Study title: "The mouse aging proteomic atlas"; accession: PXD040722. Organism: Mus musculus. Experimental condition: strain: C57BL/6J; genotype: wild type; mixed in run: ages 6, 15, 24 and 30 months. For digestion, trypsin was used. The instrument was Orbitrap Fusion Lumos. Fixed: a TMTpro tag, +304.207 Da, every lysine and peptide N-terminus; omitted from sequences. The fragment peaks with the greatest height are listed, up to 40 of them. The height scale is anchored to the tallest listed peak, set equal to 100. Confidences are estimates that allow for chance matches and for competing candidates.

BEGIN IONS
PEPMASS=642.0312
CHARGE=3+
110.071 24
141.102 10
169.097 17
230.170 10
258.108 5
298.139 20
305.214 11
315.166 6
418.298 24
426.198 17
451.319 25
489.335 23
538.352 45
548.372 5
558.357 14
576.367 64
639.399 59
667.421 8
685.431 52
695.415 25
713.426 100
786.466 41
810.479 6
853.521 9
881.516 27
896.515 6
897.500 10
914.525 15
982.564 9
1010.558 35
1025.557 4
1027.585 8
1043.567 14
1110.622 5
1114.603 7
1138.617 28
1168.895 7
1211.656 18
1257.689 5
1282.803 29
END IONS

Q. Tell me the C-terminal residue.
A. Residue: lysine (K).

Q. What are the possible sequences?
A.
1) IASHPAEQFTSK (almost certain, 99%)

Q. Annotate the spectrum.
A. 451.319 is y1, 538.352 is y2, 639.399 is y3, 786.466 is y4, 914.525 is y5, 1043.567 is y6, 1114.603 is y7, 1211.656 is y8, 418.298 is b1, 489.335 is b2, 576.367 is b3, 713.426 is b4, 810.479 is b5, 881.516 is b6, 1010.558 is b7, 1138.617 is b8, 896.515 is y5-H2O, 897.500 is y5-NH3, 1025.557 is y6-H2O, 558.357 is b3-H2O, 695.415 is b4-H2O, 548.372 is a3, 685.431 is a4, 853.521 is a6, 982.564 is a7, 1110.622 is a8, 141.102 is internal PA-CO, 169.097 is internal PA, 258.108 is internal EQ, 298.139 is internal PAE, 426.198 is internal PAEQ, 110.071 is immonium H, 305.214 is cleaved tag

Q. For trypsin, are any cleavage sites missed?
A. There are none.

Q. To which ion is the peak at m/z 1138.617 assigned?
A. That peak, m/z 1138.617, is b8: the first 8 residues (IASHPAEQ), charge 1+.

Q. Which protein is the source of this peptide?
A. Collagen alpha-6(VI) chain (Col6a6, Q8C6K9), residues 377 to 388.